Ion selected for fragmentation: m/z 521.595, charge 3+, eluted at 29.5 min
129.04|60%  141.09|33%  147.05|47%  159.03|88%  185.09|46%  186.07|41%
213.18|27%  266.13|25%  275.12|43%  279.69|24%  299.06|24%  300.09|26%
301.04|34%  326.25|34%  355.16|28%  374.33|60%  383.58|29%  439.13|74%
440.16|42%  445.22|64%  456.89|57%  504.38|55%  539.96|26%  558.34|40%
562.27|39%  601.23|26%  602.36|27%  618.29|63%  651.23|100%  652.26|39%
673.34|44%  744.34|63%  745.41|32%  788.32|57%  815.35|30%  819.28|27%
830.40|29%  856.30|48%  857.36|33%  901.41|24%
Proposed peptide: (ac)-MHQPDPAADLAARK [high]
Formula: C66H107N21O21S | Calculated mass: 1561.7671 Da | Matched intensity: 47% | Backbone bonds with an ion: 9 of 13 | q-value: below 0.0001 | Measured neutral mass: 1561.763 Da | Stretches of unproven order: M1-Q3, P4-D5, A12-R13
Fragment annotation:
129.04 → y1-H2O
147.05 → y1
279.69 → y5(2+)
326.25 → b5(2+)
374.33 → y3
439.13 → b3
445.22 → y4
456.89 → y9(2+)
558.34 → y5
651.23 → b5
652.26 → b5 iso1
673.34 → y6
744.34 → y7
745.41 → y7 iso1
815.35 → y8
819.28 → b7

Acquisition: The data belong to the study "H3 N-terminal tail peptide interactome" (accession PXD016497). Species: Xenopus laevis. Conditions of this sample: material: egg extract; extract: biotinylated H3.3 N-terminal tail peptide pull-down, streptavidin beads. Cleaved with trypsin. Measured on Orbitrap Fusion (HCD). The fragment scans are low resolution (about ±0.5 m/z).